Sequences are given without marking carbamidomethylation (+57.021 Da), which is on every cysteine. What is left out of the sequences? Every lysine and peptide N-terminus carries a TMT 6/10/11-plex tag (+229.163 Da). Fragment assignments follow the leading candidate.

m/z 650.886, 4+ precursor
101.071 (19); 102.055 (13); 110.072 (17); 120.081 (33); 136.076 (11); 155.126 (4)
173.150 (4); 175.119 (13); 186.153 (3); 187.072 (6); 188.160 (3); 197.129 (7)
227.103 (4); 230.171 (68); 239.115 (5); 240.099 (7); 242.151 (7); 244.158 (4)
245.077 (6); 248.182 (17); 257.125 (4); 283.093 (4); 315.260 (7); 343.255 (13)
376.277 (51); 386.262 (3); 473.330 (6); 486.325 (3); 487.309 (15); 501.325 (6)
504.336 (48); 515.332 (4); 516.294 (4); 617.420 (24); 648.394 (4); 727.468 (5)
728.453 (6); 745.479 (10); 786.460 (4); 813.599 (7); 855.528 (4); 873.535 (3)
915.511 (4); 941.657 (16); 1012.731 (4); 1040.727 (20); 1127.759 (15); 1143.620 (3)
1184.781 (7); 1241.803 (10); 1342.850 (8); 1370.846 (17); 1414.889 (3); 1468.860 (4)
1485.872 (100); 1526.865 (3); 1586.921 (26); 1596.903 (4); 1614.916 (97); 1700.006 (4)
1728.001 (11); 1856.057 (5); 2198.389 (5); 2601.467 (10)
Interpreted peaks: 376.277: y1 +K, 504.336: y2 +Q, 617.420: y3 +L, 745.479: y4 +Q, 873.535: y5 +Q, 343.255: b1 +I, 813.599: b3 +LK, 941.657: b4 +Q, 1040.727: b5 +V, 1127.759: b6 +S, 1184.781: b7 +G, 1241.803: b8 +G, 1370.846: b9 +E, 1485.872: b10 +D, 1614.916: b11 +E, 1728.001: b12 +I, 1856.057: b13 +Q, 486.325: y2-H2O, 487.309: y2-NH3, 244.158: y2-NH3++, 727.468: y4-H2O, 728.453: y4-NH3, 1596.903: b11-H2O, 315.260: a1, 1012.731: a5, 1342.850: a9, 1586.921: a11, 1700.006: a12, 187.072: int(GE), 242.151: int(IQ), 245.077: int(ED), 257.125: int(QQ), 101.071: imm Q, 102.055: imm E, 230.171: intact tag
Peptide call: ILKQVSGGEDEIQQLQK (almost certain, 99%)
Elemental formula: C106[13C]12H201N26[15N]3O35; Cleavages seen: 15 of 16; Source protein: Nipped-B-like protein (NIPBL, Q6KC79); Protein positions: 1637-1653; Protein's organism: Homo sapiens; Order taken from the database: L2-K3

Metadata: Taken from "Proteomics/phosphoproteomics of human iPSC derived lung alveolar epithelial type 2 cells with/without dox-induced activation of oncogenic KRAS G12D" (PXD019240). The biological material was derived from Homo sapiens. Proteins were cut into peptides with trypsin. The spectra were recorded on Q Exactive HF-X. Fragment m/z values are singly charged equivalents where a charge could be assigned, and as recorded otherwise.